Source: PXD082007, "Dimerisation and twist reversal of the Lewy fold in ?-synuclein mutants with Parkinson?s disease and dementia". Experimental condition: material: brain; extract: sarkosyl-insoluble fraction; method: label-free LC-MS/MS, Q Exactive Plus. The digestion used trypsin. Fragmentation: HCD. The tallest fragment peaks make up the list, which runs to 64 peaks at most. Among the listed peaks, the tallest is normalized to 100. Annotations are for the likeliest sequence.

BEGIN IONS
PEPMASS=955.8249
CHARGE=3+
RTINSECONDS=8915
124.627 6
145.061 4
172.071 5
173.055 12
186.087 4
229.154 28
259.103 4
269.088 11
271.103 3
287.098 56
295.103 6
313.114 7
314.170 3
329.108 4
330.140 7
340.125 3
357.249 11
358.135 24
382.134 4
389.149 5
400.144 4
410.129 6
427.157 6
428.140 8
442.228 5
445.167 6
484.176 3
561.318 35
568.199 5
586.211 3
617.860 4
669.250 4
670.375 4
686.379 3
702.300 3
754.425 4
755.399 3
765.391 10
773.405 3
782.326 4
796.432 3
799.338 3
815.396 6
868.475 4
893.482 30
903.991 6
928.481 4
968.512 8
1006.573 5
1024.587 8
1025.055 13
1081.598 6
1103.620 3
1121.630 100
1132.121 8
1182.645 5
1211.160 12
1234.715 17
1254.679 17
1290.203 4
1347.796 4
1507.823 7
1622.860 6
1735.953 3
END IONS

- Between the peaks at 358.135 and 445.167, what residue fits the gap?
  They sit 87.032 apart, and that matches serine (S) (residue mass 87.032).

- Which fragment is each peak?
  229.154: y2; 357.249: y3; 670.375: y6; 1024.587: y9; 1121.630: y10; 561.318: y10²⁺; 1234.715: y11; 617.860: y11²⁺; 1347.796: y12; 1507.823: y13; 754.425: y13²⁺; 1622.860: y14; 1735.953: y15; 868.475: y15²⁺; 903.991: y16²⁺; 968.512: y17²⁺; 1025.055: y18²⁺; 1081.598: y19²⁺; 1132.121: y20²⁺; 1182.645: y21²⁺; 1211.160: y22²⁺; 1254.679: y23²⁺; 173.055: b2; 287.098: b3; 358.135: b4; 445.167: b5; 1006.573: y9-H2O; 1103.620: y10-H2O; 269.088: b3-H2O; 340.125: b4-H2O; 427.157: b5-H2O; 428.140: b5-NH3; 484.176: b6-H2O; 586.211: b7-NH3; 145.061: a2; 259.103: a3; 330.140: a4; 172.071: int GN; 186.087: int NA; 314.170: int LEA; 389.149: int LDC(+57.02); 442.228: int PTDK

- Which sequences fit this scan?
  DGNASGTTLLEALDC(+57.02)ILPPTRPTDKPL
Estimated confidence: 99%

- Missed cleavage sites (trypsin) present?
  No, none.